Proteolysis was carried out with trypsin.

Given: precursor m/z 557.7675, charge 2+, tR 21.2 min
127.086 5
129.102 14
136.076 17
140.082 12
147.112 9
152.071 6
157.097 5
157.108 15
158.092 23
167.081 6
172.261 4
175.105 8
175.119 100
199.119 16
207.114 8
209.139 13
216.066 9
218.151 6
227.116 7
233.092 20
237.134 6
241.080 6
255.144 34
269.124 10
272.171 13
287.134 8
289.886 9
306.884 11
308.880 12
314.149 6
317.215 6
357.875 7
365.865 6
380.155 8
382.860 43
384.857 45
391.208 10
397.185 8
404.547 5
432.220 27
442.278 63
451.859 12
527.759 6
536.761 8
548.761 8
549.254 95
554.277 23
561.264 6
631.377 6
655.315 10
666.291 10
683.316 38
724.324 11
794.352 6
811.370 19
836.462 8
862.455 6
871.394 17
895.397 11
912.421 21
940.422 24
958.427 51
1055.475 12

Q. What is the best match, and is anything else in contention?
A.
- RSFYEQER, 99%

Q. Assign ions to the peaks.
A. imm Y 136.076, y1-H2O+ 157.108, y1-NH3+ 158.092, y1+ 175.119, b2-NH3+ 227.116, b4-NH3++ 269.124, y2-NH3+ 287.134, b3+ 391.208, b6-H2O++ 397.185, y3+ 432.220, parent-H2O++ 548.761, parent-NH3++ 549.254, b4+ 554.277, y4+ 561.264, a5+ 655.315, b5-NH3+ 666.291, b5+ 683.316, y5+ 724.324, b6-NH3+ 794.352, b6+ 811.370, y6+ 871.394, a7+ 912.421, b7+ 940.422, y7+ 958.427

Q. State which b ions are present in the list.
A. b3, b4, b5, b6 and b7.

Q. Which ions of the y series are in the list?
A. y1, y3, y4, y5, y6 and y7.

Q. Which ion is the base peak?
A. The signal at m/z 175.119 is annotated y1+: the last residue (R), charge 1+.